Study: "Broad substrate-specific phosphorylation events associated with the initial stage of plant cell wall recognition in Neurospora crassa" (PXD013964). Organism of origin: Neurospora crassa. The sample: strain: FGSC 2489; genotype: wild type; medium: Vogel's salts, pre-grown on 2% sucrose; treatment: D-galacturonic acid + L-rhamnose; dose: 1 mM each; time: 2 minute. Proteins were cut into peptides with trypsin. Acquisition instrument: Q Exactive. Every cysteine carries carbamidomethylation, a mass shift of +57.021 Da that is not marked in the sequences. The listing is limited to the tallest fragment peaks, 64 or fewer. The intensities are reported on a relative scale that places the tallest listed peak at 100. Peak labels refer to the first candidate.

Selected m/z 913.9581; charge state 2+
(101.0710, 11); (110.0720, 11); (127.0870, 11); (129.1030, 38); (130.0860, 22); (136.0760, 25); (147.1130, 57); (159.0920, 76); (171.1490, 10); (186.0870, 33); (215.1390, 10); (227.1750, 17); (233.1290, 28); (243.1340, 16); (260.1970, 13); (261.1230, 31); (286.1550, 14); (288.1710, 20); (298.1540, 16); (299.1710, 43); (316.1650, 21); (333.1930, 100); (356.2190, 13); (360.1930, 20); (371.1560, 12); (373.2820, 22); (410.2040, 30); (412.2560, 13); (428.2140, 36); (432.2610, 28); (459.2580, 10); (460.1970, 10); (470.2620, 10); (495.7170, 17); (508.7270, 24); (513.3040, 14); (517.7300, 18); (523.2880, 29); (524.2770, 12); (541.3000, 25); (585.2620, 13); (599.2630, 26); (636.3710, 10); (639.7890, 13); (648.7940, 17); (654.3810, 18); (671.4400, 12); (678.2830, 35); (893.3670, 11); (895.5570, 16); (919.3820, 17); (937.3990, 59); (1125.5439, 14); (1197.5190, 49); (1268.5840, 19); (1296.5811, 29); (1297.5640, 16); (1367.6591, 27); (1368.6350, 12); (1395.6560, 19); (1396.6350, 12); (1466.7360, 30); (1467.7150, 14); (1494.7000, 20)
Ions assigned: 147.11 [y1+]; 333.19 [y2+]; 432.26 [y3+]; 678.28 [b5+]; 937.40 [b8+]; 517.73 [b9++]; 1197.52 [b10+]; 599.26 [b10++]; 1296.58 [b11+]; 648.79 [b11++]; 1395.66 [b12+]; 129.10 [y1-H2O+]; 130.09 [y1-NH3+]; 316.17 [y2-NH3+]; 919.38 [b8-H2O+]; 460.20 [b8-H2O++]; 508.73 [b9-H2O++]; 639.79 [b11-H2O++]; 1268.58 [a11+]; 1367.66 [a12+]; 233.13 [int(PY-CO)]; 261.12 [int(PY)]; 286.16 [int(VW)]; 360.19 [int(PYV)]; 459.26 [int(PYVV)]; 136.08 [imm(Y)]; 159.09 [imm(W)]
Suggested sequence: NYREDGTTPYVVVWK
How sure: 0.99
Chemical formula: C84H123N21O25
Mass error: +1.0 ppm
Matched intensity: 56%
Backbone bonds with an ion: 8 of 14
Protein: Translationally-controlled tumor protein homolog (NCU06464, Q7RYV5)
Protein's organism: Neurospora crassa
Observed mass: 1825.902 Da